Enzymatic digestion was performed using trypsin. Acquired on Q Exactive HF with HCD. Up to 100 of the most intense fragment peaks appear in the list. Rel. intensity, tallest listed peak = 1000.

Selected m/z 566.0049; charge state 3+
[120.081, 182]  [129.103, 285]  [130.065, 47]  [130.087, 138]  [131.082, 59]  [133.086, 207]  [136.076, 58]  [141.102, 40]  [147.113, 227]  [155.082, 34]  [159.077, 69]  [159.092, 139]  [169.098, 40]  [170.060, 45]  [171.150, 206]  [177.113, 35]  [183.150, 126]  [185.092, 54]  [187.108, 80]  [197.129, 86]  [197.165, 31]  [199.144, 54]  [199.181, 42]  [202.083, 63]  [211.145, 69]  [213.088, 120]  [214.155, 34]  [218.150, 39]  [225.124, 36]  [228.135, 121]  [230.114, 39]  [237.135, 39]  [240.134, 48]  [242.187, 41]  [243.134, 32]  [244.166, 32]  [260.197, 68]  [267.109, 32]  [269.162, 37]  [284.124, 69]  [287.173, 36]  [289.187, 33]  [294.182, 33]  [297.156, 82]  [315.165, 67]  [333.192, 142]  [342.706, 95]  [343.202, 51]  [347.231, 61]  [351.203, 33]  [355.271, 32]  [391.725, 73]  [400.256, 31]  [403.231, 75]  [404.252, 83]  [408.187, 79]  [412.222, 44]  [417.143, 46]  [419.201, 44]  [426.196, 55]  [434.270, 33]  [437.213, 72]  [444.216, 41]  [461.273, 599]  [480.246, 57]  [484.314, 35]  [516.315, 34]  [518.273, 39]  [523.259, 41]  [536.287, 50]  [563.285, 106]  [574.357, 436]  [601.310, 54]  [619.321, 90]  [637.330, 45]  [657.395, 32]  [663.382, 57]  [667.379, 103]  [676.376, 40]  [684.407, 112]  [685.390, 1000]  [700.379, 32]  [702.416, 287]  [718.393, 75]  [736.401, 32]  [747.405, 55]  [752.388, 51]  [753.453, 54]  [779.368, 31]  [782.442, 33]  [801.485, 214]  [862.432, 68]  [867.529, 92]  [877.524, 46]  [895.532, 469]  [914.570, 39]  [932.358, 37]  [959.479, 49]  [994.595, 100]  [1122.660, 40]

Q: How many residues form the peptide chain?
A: Number of residues: 17.

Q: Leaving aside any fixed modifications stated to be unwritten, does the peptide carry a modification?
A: None to report.

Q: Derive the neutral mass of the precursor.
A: With 1.00728 as the proton mass, (m/z − 1.00728) × 3 = 1694.993 Da.

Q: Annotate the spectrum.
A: 147.11 y1 +K, 260.20 y2 +L, 347.23 y3 +S, 404.25 y4 +G, 461.27 y5 +G, 574.36 y6 +L, 702.42 y7 +Q, 801.49 y8 +V, 914.57 y9 +L, 242.19 b2 +KL, 355.27 b3 +L, 484.31 b4 +E, 685.39 b7 +SGG, 343.20 b7++, 782.44 b8 +P, 391.73 b8++, 895.53 b9 +L, 994.60 b10 +V, 1122.66 b11 +Q, 129.10 y1-H2O, 130.09 y1-NH3, 684.41 y7-H2O, 342.71 y7-H2O++, 667.38 b7-H2O, 877.52 b9-H2O, 657.40 a7, 867.53 a9, 155.08 GP internal, 183.15 PL-CO internal, 202.08 SGG internal, 211.15 PL internal, 225.12 LE-H2O internal, 228.14 VQ internal, 243.13 LE internal, 315.17 LGGS internal

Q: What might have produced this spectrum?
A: KLLESGGPLVQLGGSLK
ID confidence: 0.99
Competing matches: none

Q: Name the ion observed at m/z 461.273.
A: The m/z 461.273 peak is y5, meaning the last 5 residues (GGSLK), charge 1+.

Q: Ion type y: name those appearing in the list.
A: y1, y2, y3, y4, y5, y6, y7, y8 and y9.